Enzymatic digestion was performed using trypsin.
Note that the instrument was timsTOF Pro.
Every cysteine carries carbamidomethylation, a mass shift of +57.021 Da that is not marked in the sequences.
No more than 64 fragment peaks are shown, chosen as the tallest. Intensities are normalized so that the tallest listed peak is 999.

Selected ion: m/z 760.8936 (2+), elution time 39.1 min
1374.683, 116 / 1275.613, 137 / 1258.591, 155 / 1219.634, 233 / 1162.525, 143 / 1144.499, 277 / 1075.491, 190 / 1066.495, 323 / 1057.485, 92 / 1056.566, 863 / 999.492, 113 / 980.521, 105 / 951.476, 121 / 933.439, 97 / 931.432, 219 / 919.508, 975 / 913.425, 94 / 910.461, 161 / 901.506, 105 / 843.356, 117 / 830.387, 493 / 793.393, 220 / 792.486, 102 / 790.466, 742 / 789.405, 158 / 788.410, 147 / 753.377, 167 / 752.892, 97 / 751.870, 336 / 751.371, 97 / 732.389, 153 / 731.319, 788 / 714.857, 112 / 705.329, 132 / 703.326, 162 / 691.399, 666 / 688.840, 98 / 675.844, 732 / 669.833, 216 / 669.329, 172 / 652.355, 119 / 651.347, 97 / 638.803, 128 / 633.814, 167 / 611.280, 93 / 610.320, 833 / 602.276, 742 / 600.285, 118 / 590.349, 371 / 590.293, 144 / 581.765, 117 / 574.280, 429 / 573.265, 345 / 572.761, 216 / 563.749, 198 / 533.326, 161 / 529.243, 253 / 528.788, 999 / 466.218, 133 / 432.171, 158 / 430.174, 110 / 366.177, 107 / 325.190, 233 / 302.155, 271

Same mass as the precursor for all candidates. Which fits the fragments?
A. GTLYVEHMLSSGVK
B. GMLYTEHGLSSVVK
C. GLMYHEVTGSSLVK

The peptide is GLMYHEVTGSSLVK (C). Matched b and y ions stand at 6 for A, 8 for B and 22 for C.

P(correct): 99%
Matched peaks: 533.33 (y5), 590.35 (y6), 691.40 (y7), 790.47 (y8), 919.51 (y9), 1056.57 (y10), 528.79 (y10 2+), 1219.63 (y11), 610.32 (y11 2+), 675.84 (y12 2+), 732.39 (y13 2+), 302.16 (b3), 602.28 (b5), 731.32 (b6), 830.39 (b7), 931.43 (b8), 466.22 (b8 2+), 1075.49 (b10), 1162.53 (b11), 581.77 (b11 2+), 1275.61 (b12), 1374.68 (b13), 901.51 (y9-H2O), 913.43 (b8-H2O), 1057.49 (b10-H2O), 529.24 (b10-H2O 2+), 1144.50 (b11-H2O), 572.76 (b11-H2O 2+), 574.28 (a5), 703.33 (a6), 366.18 (HEV internal), 430.17 (YHE internal), 432.17 (MYH internal)